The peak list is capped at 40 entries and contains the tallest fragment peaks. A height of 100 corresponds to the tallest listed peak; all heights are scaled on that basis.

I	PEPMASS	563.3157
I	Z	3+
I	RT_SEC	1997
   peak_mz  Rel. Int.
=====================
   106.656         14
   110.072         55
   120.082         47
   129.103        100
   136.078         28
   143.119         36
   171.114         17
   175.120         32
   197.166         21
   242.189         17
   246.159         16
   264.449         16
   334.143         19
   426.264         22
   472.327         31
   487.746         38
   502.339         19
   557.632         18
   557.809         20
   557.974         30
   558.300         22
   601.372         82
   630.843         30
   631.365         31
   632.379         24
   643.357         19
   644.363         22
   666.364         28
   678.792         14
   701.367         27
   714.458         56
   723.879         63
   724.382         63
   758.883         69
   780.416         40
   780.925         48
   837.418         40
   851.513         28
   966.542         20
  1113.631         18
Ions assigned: 175.120 y1 +R | 246.159 y2 +A | 472.327 y4 +II | 601.372 y5 +E | 714.458 y6 +L | 851.513 y7 +H | 426.264 y7++ | 966.542 y8 +D | 1113.631 y9 +F | 630.843 y10++ +F | 666.364 y11++ +A | 723.879 y12++ +D | 780.416 y13++ +I | 242.189 b2 +KI | 837.418 b7 | 487.746 b8++ +H | 558.300 b5-NH3 | 557.632 prec-NH3+++ | 334.143 internal DAF | 110.072 imm H | 120.082 imm F | 724.382 y12++ 13C
Putative IDs:
  KIDAFFDHLEIIAR (99%)
Modifications: none; Formula: C79H122N20O21; Theoretical neutral mass: 1686.9093 Da; Precursor mass error: +9.4 ppm; Share of listed intensity explained: 59%; Backbone bonds with an ion: 12 of 13; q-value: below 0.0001; From protein: Enoyl-CoA hydratase/isomerase family protein (C3Y92_15150, A0A4P6HMN6); Protein positions: 40-53; Precursor neutral mass: 1686.925 Da; Residues whose order the peaks leave open: none

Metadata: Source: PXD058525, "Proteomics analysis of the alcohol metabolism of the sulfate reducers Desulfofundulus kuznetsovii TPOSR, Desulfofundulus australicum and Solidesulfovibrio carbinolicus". Experimental condition: material: cells; genotype: wild type; treatment: electron donor: ethanol; dose: 20 mM; medium: sulfate basal medium with cobalt and vitamin B12; time: mid-exponential phase. Digested with trypsin. Fragmentation: HCD; instrument: Orbitrap Exploris 480.